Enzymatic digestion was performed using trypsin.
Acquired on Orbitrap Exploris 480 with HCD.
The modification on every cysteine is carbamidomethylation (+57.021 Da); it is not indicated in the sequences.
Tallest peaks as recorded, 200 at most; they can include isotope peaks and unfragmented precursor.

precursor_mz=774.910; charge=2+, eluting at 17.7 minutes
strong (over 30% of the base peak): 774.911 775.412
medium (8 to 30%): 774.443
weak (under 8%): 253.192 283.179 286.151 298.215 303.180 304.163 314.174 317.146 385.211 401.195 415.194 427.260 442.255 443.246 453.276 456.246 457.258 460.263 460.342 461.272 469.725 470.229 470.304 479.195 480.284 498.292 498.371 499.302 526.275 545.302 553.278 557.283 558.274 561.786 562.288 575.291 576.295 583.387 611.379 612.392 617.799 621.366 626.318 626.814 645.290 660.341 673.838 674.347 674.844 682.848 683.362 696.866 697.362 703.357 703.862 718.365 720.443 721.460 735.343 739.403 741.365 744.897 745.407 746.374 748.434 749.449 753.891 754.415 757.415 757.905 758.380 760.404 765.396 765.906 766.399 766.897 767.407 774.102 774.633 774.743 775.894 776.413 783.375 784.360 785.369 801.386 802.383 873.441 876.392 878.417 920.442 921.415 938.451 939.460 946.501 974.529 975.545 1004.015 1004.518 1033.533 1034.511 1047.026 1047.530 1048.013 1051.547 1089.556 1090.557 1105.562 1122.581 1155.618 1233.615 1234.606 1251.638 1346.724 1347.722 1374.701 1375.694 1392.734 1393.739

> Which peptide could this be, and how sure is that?
1. ALLEAIHPEDRER (99%)

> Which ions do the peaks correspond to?
y2 = 304.16 | y3 = 460.26 | y4 = 575.29 | y6 = 801.39 | y6^2+ = 401.20 | y7 = 938.45 | y7^2+ = 469.73 | y8 = 1051.55 | y8^2+ = 526.28 | y9 = 1122.58 | y9^2+ = 561.79 | y10^2+ = 626.32 | y11^2+ = 682.85 | y12^2+ = 739.40 | b3 = 298.22 | b4 = 427.26 | b5 = 498.29 | b6 = 611.38 | b7 = 748.43 | b9 = 974.53 | b10 = 1089.56 | b12 = 1374.70 | y2-H2O = 286.15 | y3-H2O = 442.26 | y4-H2O = 557.28 | y4-NH3 = 558.27 | y6-H2O = 783.38 | y6-NH3 = 784.36 | y7-H2O = 920.44 | y7-NH3 = 921.42 | y8-H2O = 1033.53 | y8-NH3 = 1034.51 | y9-NH3 = 1105.56 | y9-NH3^2+ = 553.28 | y10-H2O = 1233.62 | y10-NH3 = 1234.61 | y10-NH3^2+ = 617.80 | y11-H2O^2+ = 673.84 | y11-NH3^2+ = 674.35 | b5-H2O = 480.28 | a6 = 583.39 | a7 = 720.44 | precursor-H2O^2+ = 765.91 | precursor-NH3^2+ = 766.40 | precursor^2+ = 774.91 | int. LEA = 314.17 | y7^2+ isotope = 470.23 | y9^2+ isotope = 562.29 | y4 isotope = 576.30 | y10^2+ isotope = 626.81 | y11-NH3^2+ isotope = 674.84 | precursor-NH3^2+ isotope = 766.90 | precursor^2+ isotope = 775.41 | y6-NH3 isotope = 785.37 | y6 isotope = 802.38 | y7 isotope = 939.46 | b10 isotope = 1090.56 | b12 isotope = 1375.69

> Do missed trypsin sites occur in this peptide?
1 skipped, after R11.

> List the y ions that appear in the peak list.
y2, y3, y4, y6, y7, y8, y9, y10, y11 and y12.